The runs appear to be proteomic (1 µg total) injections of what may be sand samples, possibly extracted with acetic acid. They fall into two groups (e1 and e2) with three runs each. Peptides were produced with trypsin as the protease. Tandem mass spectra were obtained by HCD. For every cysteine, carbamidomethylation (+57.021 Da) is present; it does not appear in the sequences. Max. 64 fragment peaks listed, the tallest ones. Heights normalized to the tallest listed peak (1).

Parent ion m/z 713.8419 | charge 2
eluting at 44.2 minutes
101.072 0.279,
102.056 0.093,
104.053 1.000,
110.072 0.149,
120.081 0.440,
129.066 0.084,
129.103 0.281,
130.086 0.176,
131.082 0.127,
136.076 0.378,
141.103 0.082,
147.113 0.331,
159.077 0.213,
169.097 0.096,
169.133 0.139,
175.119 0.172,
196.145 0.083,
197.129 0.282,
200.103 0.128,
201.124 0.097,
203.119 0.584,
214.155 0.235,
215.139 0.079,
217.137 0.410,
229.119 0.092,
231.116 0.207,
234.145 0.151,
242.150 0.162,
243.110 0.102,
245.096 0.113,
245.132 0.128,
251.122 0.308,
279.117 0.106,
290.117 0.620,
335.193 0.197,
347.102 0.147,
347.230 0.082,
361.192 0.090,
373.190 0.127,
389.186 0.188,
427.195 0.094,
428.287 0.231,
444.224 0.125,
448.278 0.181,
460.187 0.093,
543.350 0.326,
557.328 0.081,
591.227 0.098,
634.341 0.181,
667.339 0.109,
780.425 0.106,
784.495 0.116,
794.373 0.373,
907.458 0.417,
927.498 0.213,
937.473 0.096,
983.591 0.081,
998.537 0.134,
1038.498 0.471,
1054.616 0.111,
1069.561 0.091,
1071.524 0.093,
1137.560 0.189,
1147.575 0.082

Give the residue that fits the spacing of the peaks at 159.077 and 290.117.
Difference 131.040, in line with methionine (M) (residue mass 131.040).

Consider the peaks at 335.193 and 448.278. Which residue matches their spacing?
Delta = 113.085; match: leucine or isoleucine (L/I) (residue mass 113.084).

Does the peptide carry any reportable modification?
No.

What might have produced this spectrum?
TGMVMLCGEITSK - 99%

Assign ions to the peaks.
y1 (147.113), y2 (234.145), y3 (335.193), y4 (448.278), y6 (634.341), y7 (794.373), y8 (907.458), y9 (1038.498), y10 (1137.560), b2 (159.077), b3 (290.117), b4 (389.186), y1-H2O (129.103), y1-NH3 (130.086), a2 (131.082), a4 (361.192), int. CGE (347.102), int. LCGE (460.187), imm(E) (102.056), imm(M) (104.053)

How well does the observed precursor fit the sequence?
Theory gives m/z 713.8406; the error is then +1.9 ppm.